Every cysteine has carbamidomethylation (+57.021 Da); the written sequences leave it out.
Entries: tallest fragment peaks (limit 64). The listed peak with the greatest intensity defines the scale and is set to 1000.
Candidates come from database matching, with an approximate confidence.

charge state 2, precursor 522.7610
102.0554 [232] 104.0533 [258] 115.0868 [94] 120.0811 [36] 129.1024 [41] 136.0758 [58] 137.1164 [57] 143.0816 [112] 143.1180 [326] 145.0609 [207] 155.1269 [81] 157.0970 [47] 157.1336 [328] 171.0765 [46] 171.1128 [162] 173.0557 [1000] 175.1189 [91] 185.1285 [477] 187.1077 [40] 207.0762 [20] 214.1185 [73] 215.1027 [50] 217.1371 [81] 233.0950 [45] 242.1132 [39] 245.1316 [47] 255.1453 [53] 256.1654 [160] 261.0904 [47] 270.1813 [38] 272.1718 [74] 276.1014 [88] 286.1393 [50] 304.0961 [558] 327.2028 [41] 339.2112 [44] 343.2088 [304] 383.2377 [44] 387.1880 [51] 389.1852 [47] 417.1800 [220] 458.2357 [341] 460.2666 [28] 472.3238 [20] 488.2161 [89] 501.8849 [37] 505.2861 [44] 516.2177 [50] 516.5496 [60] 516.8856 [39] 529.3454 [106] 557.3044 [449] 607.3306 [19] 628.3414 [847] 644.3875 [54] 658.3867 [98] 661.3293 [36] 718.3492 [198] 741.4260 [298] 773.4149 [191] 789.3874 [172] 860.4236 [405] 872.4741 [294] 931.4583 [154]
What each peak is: y1 175.12 | y2 272.17 | y3 343.21 | y4 458.24 | y5 557.30 | y6 628.34 | y7 741.43 | y8 872.47 | b1 173.06 | b2 304.10 | b3 417.18 | b4 488.22 | y2-NH3 255.15 | a1 145.06 | a2 276.10 | a3 389.19 | internal AV-CO 143.12 | internal LA-CO 157.13 | internal AV 171.11 | internal LA 185.13 | internal VD-CO 187.11 | internal VD 215.10 | internal ML-CO 217.14 | internal ML 245.13 | internal AVD 286.14 | Imm-E 102.06 | Imm-M 104.05
Putative peptide: [Carbamyl]-EMLAVDAPR
Match probability: 99%
Elemental formula: C43H73N13O15S
Monoisotopic mass: 1043.5070 Da
Precursor mass error: +0.4 ppm
Matched intensity: 71%
Cleavages seen: 8 of 8
Protein match: Insulin-degrading enzyme (IDE, P14735)
Taxon: Homo sapiens
Observed mass: 1043.507 Da
Stretches of unproven order: none

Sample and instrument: The sample originates from Homo sapiens. Conditions of this sample: material: cells; strain: 143B.TK- and its rho0 derivative (mixed); method: SILAC labelling, Q Exactive; silac mix: rho0 cells versus parental 143B.TK- cells. Cleavage enzyme: trypsin. Fragmentation: HCD.